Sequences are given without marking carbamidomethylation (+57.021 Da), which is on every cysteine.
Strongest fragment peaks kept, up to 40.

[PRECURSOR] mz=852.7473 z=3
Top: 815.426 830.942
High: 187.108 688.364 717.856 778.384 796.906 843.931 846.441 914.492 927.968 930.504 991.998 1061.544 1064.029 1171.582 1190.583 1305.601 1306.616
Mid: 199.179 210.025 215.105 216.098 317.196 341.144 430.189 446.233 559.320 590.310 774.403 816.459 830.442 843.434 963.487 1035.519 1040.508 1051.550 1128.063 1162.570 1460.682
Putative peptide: DVSGAGSGAYVGGEGIQHVPQGSDLAK
Est. probability: 99%
Runners-up: none found
Modified residues: none
Formula: C108H170N32O40
Calculated monoisotopic mass: 2555.2252 Da
Error: -2.0 ppm
Bond coverage: 13 of 26
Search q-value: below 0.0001
Stretches of unproven order: D1-V2, G4-A5, G12-Q17, P20-Q21, G22-K27
Peak labels:
590.31: y(6)
815.43: y(8)
914.49: y(9)
1051.55: y(10)
796.91: y(16)^2
846.44: y(17)^2
927.97: y(18)^2
963.49: y(19)^2
992.00: y(20)^2
1035.52: y(21)^2
1064.03: y(22)^2
1128.06: y(24)^2
1171.58: y(25)^2
215.11: b(2)
430.19: b(5)
1162.57: y(11)-NH3
341.14: b(4)-H2O
187.11: a(2)
216.10: int SGA

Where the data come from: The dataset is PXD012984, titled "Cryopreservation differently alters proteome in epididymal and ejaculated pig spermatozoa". organism=Sus scrofa domesticus. The sample: material: spermatozoa. Cleaved with trypsin. Instrument = TripleTOF 5600.